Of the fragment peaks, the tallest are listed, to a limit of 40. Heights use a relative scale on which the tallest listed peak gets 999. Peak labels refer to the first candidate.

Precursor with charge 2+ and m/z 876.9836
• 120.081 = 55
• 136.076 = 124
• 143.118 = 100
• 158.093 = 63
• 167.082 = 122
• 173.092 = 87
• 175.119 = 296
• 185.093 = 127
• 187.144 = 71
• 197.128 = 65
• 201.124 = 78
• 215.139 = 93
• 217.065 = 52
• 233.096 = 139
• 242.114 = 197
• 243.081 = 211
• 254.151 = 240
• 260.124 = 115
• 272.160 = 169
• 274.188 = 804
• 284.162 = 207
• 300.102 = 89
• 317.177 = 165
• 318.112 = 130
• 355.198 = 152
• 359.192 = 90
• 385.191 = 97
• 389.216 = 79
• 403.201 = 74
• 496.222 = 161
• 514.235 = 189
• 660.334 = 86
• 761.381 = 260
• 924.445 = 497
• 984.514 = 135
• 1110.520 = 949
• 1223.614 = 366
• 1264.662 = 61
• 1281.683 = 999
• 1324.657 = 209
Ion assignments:
Y immonium: 136.076
y1-NH3: 158.093
y1: 175.119
b2: 201.124
int. STA-H2O: 242.114
int. TAV-H2O: 254.151
int. STA: 260.124
int. TAV: 272.160
b3-H2O: 284.162
b4-H2O: 355.198
int. STAV: 359.192
y8: 984.514
y11-NH3: 1264.662
y11: 1281.683
Proposed peptides:
1. ISTAVPSIAGLYELYR (90%)
Molecular formula: C81H129N19O24; Monoisotopic mass: 1751.9458 Da; Precursor error: +3.9 ppm; From protein: Uncharacterized protein (FUT82_08955, A0A0B7GSU9); Protein positions: 34-49; Measured neutral mass: 1751.953 Da; Order not fixed by the main ion series: I1-S2, T3-V5, P6-I8, A9-Y15
Probably co-isolated: EMGLTIWYTAAEDVR (2+), giving y2 274.188, b3 318.112, y3 389.216, y6 660.334, y7 761.381, y8 924.445, y9 1110.520, y10 1223.614, y11 1324.657

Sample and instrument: Recorded for this sample: material: cell pellet. Protease: trypsin. Source instrument: Q Exactive.